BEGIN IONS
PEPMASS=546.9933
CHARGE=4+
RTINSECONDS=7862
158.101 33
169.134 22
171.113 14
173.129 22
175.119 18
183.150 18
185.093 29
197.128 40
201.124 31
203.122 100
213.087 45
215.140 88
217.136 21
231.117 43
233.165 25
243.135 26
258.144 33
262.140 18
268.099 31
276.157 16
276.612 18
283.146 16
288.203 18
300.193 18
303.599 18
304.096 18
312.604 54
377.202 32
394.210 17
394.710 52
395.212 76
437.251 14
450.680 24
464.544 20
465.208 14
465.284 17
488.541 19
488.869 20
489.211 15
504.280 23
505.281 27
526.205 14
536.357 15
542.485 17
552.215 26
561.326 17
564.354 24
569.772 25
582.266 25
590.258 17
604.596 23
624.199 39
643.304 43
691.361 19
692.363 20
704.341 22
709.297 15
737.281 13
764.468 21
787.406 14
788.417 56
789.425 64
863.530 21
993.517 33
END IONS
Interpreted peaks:
276.157,y2 +EK
377.202,y3 +T
704.341,y6 +PTE
569.772,y9++ +YRD
643.304,y10++ +F
604.596,y14+++
243.135,b2 +EI
624.199,b5 +MPD[+37.9469]
737.281,b6 +L
258.144,y2-H2O
489.211,y4-NH3
590.258,y5-NH3
215.140,a2
542.485,p-H2O++++
582.266,FYRD internal
Peptide call: EIMPDLYFYRDPTETEK + a calcium ion in place of two protons (+37.947 Da) (site open)
P(correct): 90%
Species: Caenorhabditis elegans
Observed mass: 2183.944 Da

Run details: The study's record names Caenorhabditis elegans and Homo sapiens. Proteins were cut into peptides with trypsin. Instrument and fragmentation method: Q Exactive HF, HCD.